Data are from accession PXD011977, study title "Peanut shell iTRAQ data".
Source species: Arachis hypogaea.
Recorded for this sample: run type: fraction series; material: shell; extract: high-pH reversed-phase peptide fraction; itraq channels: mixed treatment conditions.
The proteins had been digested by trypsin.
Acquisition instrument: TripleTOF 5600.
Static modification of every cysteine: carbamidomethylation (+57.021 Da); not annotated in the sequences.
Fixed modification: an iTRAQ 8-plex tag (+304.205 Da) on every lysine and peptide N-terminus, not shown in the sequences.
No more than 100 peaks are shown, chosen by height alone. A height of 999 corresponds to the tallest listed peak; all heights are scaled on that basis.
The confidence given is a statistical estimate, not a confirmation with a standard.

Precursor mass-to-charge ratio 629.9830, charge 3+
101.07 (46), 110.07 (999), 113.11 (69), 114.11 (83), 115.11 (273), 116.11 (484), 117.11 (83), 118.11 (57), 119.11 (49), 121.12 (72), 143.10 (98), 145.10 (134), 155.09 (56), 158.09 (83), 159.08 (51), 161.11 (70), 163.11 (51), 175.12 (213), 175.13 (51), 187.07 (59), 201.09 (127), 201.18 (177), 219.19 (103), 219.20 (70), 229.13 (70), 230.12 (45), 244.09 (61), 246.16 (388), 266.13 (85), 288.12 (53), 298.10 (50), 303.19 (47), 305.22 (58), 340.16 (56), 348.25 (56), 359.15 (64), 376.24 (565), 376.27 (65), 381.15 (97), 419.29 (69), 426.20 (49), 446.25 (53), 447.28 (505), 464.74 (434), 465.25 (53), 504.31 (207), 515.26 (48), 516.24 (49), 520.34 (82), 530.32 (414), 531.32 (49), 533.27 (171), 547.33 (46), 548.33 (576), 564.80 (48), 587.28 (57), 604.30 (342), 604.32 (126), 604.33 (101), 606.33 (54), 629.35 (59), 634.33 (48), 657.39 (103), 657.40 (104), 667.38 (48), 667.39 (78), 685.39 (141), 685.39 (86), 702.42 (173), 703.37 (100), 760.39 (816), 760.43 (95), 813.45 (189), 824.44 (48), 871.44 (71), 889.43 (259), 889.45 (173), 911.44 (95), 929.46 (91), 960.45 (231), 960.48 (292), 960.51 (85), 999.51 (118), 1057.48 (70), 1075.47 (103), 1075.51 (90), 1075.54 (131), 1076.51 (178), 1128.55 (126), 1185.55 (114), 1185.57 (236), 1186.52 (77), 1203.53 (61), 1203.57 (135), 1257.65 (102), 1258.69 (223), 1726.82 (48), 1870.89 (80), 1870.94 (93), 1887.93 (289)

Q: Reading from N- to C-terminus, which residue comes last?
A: Arginine [R].

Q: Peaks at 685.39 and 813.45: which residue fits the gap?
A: The distance between the peaks is 128.06, which fits the residue mass of glutamine (Q), 128.06.

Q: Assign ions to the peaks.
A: y1 +R = 175.12 | y2 +A = 246.16 | y5 +SAE = 533.27 | y6 +A = 604.30 | y7 +V = 703.37 | y8 +G = 760.39 | y9 +E = 889.43 | y10 +A = 960.48 | y11 +D = 1075.51 | y12 +Q = 1203.57 | b1 +A = 376.24 | b2 +A = 447.28 | b3 +T = 548.33 | b4 +H = 685.39 | b5 +Q = 813.45 | b6^2 +D = 464.74 | b7 +A = 999.51 | b8 +E = 1128.55 | b9 +G = 1185.57 | y1-NH3 = 158.09 | y2-NH3 = 229.13 | y5-H2O = 515.26 | y5-NH3 = 516.24 | y6-NH3 = 587.28 | y11-H2O = 1057.48 | y12-H2O = 1185.55 | y12-NH3 = 1186.52 | b3-H2O = 530.32 | b4-H2O = 667.39 | b6-NH3 = 911.44 | a1 = 348.25 | a2 = 419.29 | a3 = 520.34 | a4 = 657.39 | p = 1887.93 | internal-AS = 159.08 | internal-DA = 187.07 | internal-AE = 201.09 | internal-SAE = 288.12 | internal-ASAE = 359.15 | Imm-Q = 101.07 | Imm-H = 110.07 | tag reporter = 113.11 | tag reporter = 114.11 | tag reporter = 115.11 | tag reporter = 116.11 | tag reporter = 117.11 | tag reporter = 118.11 | tag reporter = 119.11 | tag reporter = 121.12

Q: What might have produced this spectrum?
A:
1. AATHQDAEGVASAEAR, confident, 99%

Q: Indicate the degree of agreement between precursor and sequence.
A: The computed m/z is 629.9869; the error is therefore -6.2 ppm.

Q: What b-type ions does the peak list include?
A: b1, b2, b3, b4, b5, b6, b7, b8 and b9.

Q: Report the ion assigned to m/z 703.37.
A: The signal at m/z 703.37 is annotated y7: the last 7 residues (VASAEAR), charge 1+.